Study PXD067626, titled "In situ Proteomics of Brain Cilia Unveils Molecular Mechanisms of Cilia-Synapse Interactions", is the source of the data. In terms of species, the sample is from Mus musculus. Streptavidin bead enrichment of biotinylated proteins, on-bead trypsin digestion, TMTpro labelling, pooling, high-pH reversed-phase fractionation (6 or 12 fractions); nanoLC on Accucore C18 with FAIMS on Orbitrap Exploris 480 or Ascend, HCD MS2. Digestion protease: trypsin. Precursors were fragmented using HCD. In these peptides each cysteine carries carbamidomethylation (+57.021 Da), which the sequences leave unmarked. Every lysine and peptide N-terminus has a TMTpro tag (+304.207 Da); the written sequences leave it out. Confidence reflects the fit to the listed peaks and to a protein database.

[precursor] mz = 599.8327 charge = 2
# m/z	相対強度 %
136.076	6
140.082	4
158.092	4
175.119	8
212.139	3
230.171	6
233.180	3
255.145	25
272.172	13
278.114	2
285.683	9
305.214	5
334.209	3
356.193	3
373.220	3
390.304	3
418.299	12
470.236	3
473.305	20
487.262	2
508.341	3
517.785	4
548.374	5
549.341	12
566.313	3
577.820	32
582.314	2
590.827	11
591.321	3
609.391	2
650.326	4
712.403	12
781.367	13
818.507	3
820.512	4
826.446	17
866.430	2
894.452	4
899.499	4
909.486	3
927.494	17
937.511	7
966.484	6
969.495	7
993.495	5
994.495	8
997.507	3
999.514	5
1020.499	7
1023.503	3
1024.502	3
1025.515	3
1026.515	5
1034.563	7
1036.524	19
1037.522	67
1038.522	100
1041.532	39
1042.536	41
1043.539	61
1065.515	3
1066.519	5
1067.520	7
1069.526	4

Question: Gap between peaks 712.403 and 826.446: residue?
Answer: The difference is 114.043, which corresponds to asparagine (N), residue mass 114.043.

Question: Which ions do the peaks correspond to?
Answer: 175.119 -> y1 +R, 272.172 -> y2 +P, 373.220 -> y3 +T, 487.262 -> y4 +N, 650.326 -> y5 +Y, 781.367 -> y6 +M, 418.299 -> b1 +L, 549.341 -> b2 +M, 712.403 -> b3 +Y, 826.446 -> b4 +N, 927.494 -> b5 +T, 158.092 -> y1-NH3, 255.145 -> y2-NH3, 356.193 -> y3-NH3, 470.236 -> y4-NH3, 909.486 -> b5-H2O, 390.304 -> a1, 899.499 -> a5, 590.827 -> prec-H2O(2+), 591.321 -> prec-NH3(2+), 136.076 -> immonium Y, 305.214 -> cleaved tag

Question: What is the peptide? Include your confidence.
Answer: LMYNTPR (confidence 99%)

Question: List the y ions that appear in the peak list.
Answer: y1, y2, y3, y4, y5 and y6.